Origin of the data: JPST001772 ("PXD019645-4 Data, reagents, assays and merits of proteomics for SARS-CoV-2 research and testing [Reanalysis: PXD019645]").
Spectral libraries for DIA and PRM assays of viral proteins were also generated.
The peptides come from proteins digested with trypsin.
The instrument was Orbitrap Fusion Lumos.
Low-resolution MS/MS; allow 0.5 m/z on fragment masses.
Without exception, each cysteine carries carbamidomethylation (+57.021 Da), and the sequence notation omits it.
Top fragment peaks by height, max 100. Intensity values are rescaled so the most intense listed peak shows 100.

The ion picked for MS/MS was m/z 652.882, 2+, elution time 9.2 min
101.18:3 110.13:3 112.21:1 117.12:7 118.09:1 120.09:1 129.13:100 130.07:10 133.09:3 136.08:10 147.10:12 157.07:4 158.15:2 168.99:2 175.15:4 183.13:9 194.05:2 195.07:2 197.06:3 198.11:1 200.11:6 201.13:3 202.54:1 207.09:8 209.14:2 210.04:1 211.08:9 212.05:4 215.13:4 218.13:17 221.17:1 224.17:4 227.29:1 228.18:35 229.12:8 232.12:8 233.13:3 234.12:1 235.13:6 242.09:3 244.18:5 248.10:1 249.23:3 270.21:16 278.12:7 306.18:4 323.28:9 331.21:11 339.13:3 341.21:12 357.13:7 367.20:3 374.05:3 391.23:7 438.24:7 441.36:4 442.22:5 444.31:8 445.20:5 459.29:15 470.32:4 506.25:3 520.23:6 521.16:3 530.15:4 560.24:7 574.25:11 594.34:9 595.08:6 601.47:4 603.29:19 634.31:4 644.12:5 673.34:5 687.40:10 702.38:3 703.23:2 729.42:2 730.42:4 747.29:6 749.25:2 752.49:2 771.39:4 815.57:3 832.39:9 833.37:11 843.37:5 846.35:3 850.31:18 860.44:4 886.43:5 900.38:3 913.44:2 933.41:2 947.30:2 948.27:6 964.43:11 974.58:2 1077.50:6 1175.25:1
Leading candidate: VKLNYLDQIAK (0.99)
Mods: none | Chemical formula: C60H101N15O17 | Intensity explained: 53% | Neutral mass: 1303.749 Da
Peak labels: 147.10 = y1 | 218.13 = y2 | 331.21 = y3 | 459.29 = y4 | 574.25 = y5 | 687.40 = y6 | 850.31 = y7 | 964.43 = y8 | 1077.50 = y9 | 603.29 = y10 2+ | 228.18 = b2 | 341.21 = b3 | 974.58 = b8 | 129.13 = y1-H2O | 442.22 = y4-NH3 | 832.39 = y7-H2O | 833.37 = y7-NH3 | 594.34 = y10-H2O 2+ | 211.08 = b2-NH3 | 323.28 = b3-H2O | 438.24 = b4-NH3 | 136.08 = Y immonium